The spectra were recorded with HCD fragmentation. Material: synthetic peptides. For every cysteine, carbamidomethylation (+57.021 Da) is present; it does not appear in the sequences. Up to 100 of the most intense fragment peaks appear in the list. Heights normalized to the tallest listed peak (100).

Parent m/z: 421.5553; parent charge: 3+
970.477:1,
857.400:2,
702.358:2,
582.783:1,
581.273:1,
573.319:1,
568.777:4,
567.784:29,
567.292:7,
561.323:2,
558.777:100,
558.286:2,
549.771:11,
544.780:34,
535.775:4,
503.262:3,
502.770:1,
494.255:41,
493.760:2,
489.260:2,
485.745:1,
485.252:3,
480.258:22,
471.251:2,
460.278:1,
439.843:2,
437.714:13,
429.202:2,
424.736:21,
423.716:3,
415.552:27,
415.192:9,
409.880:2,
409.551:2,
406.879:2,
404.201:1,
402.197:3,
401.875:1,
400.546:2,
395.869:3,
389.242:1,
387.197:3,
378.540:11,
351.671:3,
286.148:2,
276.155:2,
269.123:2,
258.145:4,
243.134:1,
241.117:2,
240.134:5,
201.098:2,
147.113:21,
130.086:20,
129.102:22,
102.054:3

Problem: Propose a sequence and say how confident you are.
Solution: {"EREMRTALEK": "very high, 99%"}

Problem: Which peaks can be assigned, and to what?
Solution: a1 at 102.054 | y1-H2O at 129.102 | y1-NH3 at 130.086 | y1 at 147.113 | int. LE at 243.134 | y2-H2O at 258.145 | b2-NH3 at 269.123 | y2 at 276.155 | b2 at 286.148 | b5²⁺ at 351.671 | y9³⁺ at 378.540 | a3 at 387.197 | y3 at 389.242 | b6²⁺ at 402.197 | b3 at 415.192 | p-H2O³⁺ at 415.552 | y7²⁺ at 424.736 | b7-NH3²⁺ at 429.202 | b7²⁺ at 437.714 | y4 at 460.278 | y8-H2O²⁺ at 480.258 | b8-H2O²⁺ at 485.252 | b8-NH3²⁺ at 485.745 | y8²⁺ at 489.260 | b8²⁺ at 494.255 | b9-H2O²⁺ at 549.771 | b9²⁺ at 558.777 | y5 at 561.323 | b7-NH3 at 857.400 | b8-NH3 at 970.477